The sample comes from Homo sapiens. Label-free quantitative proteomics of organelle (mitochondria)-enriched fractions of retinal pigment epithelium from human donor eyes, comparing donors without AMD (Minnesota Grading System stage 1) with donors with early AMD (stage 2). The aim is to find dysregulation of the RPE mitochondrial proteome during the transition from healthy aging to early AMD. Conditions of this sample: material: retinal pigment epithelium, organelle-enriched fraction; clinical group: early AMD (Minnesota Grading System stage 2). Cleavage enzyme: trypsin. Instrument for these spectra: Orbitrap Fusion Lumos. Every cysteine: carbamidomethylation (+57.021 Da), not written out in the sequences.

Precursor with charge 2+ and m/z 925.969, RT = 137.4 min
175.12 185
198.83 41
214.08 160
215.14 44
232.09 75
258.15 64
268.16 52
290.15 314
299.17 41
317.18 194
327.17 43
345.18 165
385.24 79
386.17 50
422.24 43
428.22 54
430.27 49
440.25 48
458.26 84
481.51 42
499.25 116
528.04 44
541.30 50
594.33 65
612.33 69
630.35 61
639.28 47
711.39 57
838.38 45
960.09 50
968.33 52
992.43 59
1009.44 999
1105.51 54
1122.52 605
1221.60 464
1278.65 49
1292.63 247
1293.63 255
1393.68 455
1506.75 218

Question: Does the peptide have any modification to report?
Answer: Negative.

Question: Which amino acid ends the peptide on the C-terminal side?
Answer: R = arginine.

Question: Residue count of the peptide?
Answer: It contains 17 residues.

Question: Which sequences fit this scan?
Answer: SSGILTAVLPCLAYDDR
Probability correct: 0.99

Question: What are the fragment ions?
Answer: 175.12 y1 +R, 290.15 y2 +D, 639.28 y5 +AYD, 1009.44 y8 +PCL, 1122.52 y9 +L, 1221.60 y10 +V, 1292.63 y11 +A, 1393.68 y12 +T, 1506.75 y13 +L, 232.09 b3 +SSG, 345.18 b4 +I, 458.26 b5 +L, 1105.51 y9-NH3, 214.08 b3-H2O, 327.17 b4-H2O, 440.25 b5-H2O, 612.33 b7-H2O, 317.18 a4, 430.27 a5, 258.15 SGI internal, 385.24 GILT internal, 1293.63 y11 isotope

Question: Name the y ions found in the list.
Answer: y1, y2, y5, y8, y9, y10, y11, y12 and y13.

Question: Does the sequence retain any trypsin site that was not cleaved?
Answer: No, none.

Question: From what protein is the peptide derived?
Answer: Protein VAC14 homolog (VAC14, Q08AM6), residues 297 to 313.

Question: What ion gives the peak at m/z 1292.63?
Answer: m/z 1292.63 corresponds to y11, i.e. the last 11 residues (AVLPCLAYDDR), charge 1+.